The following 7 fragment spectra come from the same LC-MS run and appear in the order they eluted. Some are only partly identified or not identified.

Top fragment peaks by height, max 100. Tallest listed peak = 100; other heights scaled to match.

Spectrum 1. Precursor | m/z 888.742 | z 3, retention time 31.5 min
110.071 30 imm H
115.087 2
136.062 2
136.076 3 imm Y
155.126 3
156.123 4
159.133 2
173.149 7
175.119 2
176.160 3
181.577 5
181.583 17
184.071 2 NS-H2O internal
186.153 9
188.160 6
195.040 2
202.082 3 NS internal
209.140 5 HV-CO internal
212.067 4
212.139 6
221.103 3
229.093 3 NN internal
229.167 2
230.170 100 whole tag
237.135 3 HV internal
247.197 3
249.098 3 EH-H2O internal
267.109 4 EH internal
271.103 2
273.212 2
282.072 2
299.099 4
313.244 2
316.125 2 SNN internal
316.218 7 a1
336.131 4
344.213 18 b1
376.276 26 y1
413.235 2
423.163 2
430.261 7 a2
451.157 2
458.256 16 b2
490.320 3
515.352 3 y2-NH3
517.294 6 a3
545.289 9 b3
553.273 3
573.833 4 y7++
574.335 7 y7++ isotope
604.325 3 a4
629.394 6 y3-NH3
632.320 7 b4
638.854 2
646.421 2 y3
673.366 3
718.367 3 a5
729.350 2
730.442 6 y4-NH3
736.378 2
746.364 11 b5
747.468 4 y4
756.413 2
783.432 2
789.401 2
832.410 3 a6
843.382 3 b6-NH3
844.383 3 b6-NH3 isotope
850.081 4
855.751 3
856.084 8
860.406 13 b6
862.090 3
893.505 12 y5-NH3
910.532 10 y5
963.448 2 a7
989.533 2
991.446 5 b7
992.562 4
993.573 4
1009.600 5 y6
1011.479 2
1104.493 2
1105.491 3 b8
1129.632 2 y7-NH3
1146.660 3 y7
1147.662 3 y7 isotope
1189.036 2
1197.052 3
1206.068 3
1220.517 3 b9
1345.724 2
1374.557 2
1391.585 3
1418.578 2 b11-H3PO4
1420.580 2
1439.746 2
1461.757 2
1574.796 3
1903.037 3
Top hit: [TMT6plex]-NNSSNNMNDS[Phospho]EHVYTNRK[TMT6plex] selected as M+2
Chance of being right: 99%
Elemental formula: C99[13C]8H171N32[15N]2O41PS
Intensity explained: 67%
Backbone bonds with an ion: 15 of 17
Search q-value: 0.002
Protein's organism: Plasmodium falciparum

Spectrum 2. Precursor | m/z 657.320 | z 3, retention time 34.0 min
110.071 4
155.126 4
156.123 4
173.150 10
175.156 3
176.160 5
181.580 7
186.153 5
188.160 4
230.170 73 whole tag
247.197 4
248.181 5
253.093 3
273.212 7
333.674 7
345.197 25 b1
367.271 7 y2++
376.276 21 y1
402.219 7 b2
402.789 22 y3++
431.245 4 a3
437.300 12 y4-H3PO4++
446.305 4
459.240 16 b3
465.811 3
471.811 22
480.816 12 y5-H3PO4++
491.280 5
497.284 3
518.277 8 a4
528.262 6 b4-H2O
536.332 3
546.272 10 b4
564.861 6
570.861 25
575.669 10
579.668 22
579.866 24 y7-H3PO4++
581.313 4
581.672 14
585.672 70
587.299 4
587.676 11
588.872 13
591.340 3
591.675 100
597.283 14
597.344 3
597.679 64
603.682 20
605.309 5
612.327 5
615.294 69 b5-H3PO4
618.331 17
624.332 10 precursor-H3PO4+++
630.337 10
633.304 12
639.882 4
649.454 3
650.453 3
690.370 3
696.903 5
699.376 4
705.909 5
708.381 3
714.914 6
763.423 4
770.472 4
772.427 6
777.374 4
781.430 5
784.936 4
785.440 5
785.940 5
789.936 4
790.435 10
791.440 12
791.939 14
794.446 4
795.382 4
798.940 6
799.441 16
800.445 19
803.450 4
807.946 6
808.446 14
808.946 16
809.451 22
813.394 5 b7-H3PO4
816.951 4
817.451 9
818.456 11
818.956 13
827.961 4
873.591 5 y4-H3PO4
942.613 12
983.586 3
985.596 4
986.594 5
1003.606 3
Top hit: [TMT6plex]-DGGSS[Phospho]PTSS[Phospho]AK[TMT6plex]K[TMT6plex] selected as M+1
Chance of being right: 65%
Runners-up: [TMT6plex]-DGGSS[Phospho]PTS[Phospho]SAK[TMT6plex]K[TMT6plex] selected as M+1 (confidence 10%); [TMT6plex]-DGGSSPT[Phospho]SS[Phospho]AK[TMT6plex]K[TMT6plex] selected as M+1 (confidence 5%)
These differ only in where the modification sits.
Protein's organism: Plasmodium falciparum

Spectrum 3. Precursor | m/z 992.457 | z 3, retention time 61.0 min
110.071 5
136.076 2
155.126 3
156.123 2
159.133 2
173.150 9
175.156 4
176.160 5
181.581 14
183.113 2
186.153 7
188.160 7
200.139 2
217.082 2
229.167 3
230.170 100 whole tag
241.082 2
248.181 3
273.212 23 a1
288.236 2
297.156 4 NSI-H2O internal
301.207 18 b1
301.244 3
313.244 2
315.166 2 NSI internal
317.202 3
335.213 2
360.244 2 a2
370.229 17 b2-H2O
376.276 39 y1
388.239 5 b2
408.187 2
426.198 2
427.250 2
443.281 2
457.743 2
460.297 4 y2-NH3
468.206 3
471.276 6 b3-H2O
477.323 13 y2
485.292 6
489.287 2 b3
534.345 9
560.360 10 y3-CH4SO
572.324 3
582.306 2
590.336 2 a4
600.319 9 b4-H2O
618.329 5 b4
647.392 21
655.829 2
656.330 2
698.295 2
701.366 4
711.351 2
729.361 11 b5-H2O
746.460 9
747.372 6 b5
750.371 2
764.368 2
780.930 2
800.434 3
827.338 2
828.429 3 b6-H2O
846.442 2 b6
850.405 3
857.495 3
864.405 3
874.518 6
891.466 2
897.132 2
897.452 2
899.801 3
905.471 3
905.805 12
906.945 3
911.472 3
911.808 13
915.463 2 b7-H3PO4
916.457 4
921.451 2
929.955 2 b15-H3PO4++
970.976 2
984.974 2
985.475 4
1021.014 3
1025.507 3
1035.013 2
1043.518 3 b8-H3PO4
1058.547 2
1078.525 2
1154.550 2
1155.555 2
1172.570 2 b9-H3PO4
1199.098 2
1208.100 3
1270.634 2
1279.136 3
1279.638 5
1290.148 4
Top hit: [TMT6plex]-ASTEEVS[Phospho]QERSENSIQVS[Phospho]M[Oxidation]TK[TMT6plex] selected as M+1
Chance of being right: 60%
Runners-up: [TMT6plex]-ASTEEVS[Phospho]QERSENS[Phospho]IQVSM[Oxidation]TK[TMT6plex] selected as M+1 (confidence 10%); [TMT6plex]-ASTEEVSQERSENS[Phospho]IQVS[Phospho]M[Oxidation]TK[TMT6plex] selected as M+1 (confidence 5%); [TMT6plex]-ASTEEVS[Phospho]QERS[Phospho]ENSIQVSM[Oxidation]TK[TMT6plex] selected as M+1 (confidence 5%)
These differ only in where the modification sits.
Protein's organism: Plasmodium falciparum

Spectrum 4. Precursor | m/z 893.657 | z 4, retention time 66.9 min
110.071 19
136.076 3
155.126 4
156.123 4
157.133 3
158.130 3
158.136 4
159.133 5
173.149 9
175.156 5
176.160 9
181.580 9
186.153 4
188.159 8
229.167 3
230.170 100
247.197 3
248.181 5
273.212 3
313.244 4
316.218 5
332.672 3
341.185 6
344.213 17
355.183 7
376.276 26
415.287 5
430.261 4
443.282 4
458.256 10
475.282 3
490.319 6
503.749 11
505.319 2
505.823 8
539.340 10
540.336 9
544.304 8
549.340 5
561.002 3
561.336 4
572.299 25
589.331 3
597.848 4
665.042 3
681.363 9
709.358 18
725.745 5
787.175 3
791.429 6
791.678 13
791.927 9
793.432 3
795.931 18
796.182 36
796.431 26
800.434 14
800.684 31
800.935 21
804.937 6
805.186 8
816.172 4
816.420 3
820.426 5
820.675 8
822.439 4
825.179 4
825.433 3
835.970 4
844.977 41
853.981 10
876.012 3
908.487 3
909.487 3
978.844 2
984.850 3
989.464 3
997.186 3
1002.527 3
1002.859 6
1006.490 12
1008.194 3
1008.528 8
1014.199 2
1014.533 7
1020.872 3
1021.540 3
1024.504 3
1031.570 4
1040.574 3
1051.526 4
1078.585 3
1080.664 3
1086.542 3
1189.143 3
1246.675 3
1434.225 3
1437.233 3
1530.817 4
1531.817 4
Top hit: not identified

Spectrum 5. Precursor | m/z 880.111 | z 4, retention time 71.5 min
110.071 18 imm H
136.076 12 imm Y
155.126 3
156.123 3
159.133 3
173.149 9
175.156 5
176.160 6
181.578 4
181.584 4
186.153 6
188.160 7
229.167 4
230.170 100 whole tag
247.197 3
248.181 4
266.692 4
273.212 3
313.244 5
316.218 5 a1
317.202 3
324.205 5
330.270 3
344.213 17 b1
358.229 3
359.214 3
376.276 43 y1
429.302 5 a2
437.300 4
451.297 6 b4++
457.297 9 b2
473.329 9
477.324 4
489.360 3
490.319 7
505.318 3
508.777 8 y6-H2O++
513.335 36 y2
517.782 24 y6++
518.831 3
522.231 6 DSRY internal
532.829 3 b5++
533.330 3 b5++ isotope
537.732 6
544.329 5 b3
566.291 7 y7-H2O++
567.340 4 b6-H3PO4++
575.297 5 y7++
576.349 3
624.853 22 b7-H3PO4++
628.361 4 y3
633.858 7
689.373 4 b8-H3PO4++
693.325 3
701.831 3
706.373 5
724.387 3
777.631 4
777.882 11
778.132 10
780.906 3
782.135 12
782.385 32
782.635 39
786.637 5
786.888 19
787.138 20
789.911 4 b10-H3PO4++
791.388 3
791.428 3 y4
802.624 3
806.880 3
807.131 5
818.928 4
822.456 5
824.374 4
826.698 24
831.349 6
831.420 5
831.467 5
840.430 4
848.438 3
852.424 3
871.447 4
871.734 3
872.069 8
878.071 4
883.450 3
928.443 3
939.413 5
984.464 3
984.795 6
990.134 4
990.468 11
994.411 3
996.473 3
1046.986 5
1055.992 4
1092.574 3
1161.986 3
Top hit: [TMT6plex]-NISK[TMT6plex]YS[Phospho]DESNY[Phospho]S[Phospho]S[Phospho]DDSRYDHK[TMT6plex]
Chance of being right: 35%
Runners-up: [TMT6plex]-NISK[TMT6plex]YS[Phospho]DESNY[Phospho]SS[Phospho]DDS[Phospho]RYDHK[TMT6plex] (confidence 15%); [TMT6plex]-NISK[TMT6plex]YS[Phospho]DESNYS[Phospho]S[Phospho]DDS[Phospho]RYDHK[TMT6plex] (confidence 15%); [TMT6plex]-NISK[TMT6plex]YS[Phospho]DESNY[Phospho]S[Phospho]SDDS[Phospho]RYDHK[TMT6plex] (confidence 10%)
These differ only in where the modification sits.

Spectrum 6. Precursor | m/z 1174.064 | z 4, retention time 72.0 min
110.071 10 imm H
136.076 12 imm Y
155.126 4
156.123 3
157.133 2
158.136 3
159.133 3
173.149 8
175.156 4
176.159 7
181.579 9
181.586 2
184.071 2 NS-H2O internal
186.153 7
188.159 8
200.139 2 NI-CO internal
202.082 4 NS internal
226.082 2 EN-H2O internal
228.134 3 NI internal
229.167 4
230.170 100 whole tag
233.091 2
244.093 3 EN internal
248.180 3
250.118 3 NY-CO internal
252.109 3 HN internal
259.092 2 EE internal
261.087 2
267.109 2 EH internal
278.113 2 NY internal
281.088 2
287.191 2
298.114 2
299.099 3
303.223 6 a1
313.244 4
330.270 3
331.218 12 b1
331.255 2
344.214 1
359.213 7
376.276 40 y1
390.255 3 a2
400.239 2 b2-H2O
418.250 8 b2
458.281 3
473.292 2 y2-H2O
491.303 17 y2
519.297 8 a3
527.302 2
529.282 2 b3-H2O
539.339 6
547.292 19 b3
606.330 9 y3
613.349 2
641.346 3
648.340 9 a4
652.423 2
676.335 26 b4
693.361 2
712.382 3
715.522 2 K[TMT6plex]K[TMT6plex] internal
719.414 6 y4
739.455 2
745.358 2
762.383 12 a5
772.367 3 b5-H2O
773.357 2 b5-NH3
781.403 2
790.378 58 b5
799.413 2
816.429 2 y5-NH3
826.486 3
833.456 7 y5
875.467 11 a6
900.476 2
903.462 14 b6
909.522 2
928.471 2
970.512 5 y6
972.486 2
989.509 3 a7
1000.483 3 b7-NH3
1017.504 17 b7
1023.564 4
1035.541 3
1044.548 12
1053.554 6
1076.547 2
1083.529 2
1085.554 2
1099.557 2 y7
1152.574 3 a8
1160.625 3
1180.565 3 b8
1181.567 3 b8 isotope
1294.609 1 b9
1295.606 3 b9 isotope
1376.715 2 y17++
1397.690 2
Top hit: [TMT6plex]-TSEENINYNSNN[Deamidated]SNENS[Phospho]VQDK[TMT6plex]K[TMT6plex]SVEEHNIDDK[TMT6plex] selected as M+1
Chance of being right: 20%
Runners-up: [TMT6plex]-TSEENINYNSN[Deamidated]NSNENS[Phospho]VQDK[TMT6plex]K[TMT6plex]SVEEHNIDDK[TMT6plex] selected as M+1 (confidence 20%); [TMT6plex]-TSEENINYNSNNSN[Deamidated]ENS[Phospho]VQDK[TMT6plex]K[TMT6plex]SVEEHNIDDK[TMT6plex] selected as M+1 (confidence 20%); [TMT6plex]-TSEENINYNSNNSNEN[Deamidated]S[Phospho]VQDK[TMT6plex]K[TMT6plex]SVEEHNIDDK[TMT6plex] selected as M+1 (confidence 10%)

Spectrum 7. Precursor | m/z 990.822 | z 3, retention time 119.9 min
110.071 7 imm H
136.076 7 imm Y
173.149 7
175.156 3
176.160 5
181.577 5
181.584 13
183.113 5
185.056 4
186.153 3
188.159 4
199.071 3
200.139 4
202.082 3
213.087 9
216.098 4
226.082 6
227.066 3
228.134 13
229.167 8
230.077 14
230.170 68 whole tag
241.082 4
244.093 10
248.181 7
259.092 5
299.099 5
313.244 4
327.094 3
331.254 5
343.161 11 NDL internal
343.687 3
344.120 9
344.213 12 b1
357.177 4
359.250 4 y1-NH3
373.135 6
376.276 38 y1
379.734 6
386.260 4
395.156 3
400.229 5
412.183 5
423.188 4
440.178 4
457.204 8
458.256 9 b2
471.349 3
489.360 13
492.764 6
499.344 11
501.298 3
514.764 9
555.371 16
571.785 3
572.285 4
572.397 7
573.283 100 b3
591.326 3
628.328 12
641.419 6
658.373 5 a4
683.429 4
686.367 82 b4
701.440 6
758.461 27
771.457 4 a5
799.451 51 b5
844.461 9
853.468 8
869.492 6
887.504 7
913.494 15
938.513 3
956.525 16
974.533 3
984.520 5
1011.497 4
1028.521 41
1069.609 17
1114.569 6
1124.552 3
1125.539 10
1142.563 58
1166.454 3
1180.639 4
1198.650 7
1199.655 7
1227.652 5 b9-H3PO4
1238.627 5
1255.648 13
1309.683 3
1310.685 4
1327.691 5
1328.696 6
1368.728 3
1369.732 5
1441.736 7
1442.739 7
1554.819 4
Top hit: [TMT6plex]-NNDLIT[Phospho]MLTIPNHYM[Oxidation]NYGYK[TMT6plex] selected as M+1
Chance of being right: 10%
Runners-up: [TMT6plex]-NNDLITMLTIPNHY[Phospho]M[Oxidation]NYGYK[TMT6plex] selected as M+1 (confidence 10%); [TMT6plex]-NNDLITMLTIPNHYM[Oxidation]NY[Phospho]GYK[TMT6plex] selected as M+1 (confidence 5%)
These differ only in where the modification sits.

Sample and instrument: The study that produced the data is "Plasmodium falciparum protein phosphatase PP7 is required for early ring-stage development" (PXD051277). Source organism: Plasmodium falciparum 3D7. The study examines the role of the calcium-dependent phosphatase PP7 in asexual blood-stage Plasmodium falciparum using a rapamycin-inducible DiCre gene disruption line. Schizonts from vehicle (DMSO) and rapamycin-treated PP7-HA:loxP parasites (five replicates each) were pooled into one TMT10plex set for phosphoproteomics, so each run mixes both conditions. Sample details: strain: 3D7 DiCre PP7-HA:loxP; material: schizonts (saponin-lysed parasite pellet); medium: RPMI 1640 with Albumax II in human erythrocytes; extract: SMOAC phosphopeptide enrichment, basic reversed-phase fractionation; tmt channels: vehicle (DMSO) vs rapamycin-induced PP7 disruption, 5 each; fraction: fraction 4. Proteolytic enzyme: trypsin. Mass spectrometer: Orbitrap Eclipse. Fragmentation method: HCD.